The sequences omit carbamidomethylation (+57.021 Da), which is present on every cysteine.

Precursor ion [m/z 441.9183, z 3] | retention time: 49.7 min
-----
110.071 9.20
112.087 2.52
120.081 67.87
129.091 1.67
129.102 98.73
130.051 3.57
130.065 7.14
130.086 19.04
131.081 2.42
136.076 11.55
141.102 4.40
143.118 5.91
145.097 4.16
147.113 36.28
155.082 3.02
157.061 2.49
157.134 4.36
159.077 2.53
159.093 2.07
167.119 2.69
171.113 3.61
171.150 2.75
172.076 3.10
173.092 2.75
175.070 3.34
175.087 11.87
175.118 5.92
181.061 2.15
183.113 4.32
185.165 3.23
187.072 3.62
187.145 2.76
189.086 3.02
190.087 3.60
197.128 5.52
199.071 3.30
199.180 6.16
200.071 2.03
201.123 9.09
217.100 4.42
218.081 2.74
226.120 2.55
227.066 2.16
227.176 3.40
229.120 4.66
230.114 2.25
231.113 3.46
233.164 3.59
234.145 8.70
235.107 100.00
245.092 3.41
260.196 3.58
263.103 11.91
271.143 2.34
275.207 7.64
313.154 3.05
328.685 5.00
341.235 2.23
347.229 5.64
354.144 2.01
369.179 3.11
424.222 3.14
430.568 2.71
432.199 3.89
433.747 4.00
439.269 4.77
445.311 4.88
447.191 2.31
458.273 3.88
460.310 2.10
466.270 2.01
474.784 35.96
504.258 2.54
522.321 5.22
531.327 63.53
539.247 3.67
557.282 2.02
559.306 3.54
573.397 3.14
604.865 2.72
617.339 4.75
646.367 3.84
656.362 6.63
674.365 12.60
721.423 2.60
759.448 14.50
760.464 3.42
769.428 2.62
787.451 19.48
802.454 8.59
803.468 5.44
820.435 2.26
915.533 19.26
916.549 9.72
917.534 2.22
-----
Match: DFLARFEGLKK (0.50); or DFIARFEGLKK (0.50)
Leucine and isoleucine cannot be told apart here.
Peak assignments under the best match: y1 (147.113), y2 (275.207), y4 (445.311), y6 (721.423), y7++ (439.269), y8++ (474.784), y9++ (531.327), y10++ (604.865), b2 (263.103), y1-H2O (129.102), y1-NH3 (130.086), y8-NH3++ (466.270), y9-H2O++ (522.321), b2-H2O (245.092), a2 (235.107), internal GL-CO (143.118), internal EG-CO (159.077), internal GL (171.113), internal EG (187.072), internal ARFE (504.258), imm(R-NH3) (112.087), imm(F) (120.081)

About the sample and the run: Species in the dataset: Homo sapiens and Mus musculus. The sample: strain: C57BL/6; material: cerebellum; genotype: wild type; extract: whole tissue lysate (8 M urea); method: Orbitrap Exploris 480. Proteins were proteolysed with trypsin. Fragment ions were generated by HCD.